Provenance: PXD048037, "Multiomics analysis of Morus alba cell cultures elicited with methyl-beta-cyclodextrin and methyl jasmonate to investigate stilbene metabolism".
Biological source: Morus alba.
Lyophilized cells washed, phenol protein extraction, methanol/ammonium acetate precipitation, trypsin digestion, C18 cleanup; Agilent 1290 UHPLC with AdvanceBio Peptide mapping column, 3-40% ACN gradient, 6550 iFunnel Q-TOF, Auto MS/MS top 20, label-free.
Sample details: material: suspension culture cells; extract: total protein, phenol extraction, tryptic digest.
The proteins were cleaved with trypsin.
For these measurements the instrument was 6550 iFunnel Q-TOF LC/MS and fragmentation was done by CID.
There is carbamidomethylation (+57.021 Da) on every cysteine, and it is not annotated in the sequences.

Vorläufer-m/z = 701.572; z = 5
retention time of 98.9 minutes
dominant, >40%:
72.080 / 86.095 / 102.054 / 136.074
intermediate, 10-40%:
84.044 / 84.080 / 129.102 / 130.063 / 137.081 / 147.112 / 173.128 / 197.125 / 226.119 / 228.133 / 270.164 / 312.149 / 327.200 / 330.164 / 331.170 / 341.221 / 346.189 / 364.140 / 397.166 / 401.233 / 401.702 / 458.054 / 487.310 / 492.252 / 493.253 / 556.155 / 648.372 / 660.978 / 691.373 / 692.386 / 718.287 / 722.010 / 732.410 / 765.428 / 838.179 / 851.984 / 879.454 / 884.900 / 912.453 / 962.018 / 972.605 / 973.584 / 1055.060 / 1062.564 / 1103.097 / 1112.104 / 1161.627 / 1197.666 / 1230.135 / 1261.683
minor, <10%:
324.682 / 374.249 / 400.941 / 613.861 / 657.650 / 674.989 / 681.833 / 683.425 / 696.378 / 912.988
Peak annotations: no assignments
Best candidate: not identified
Precursor neutral mass: 3502.824 Da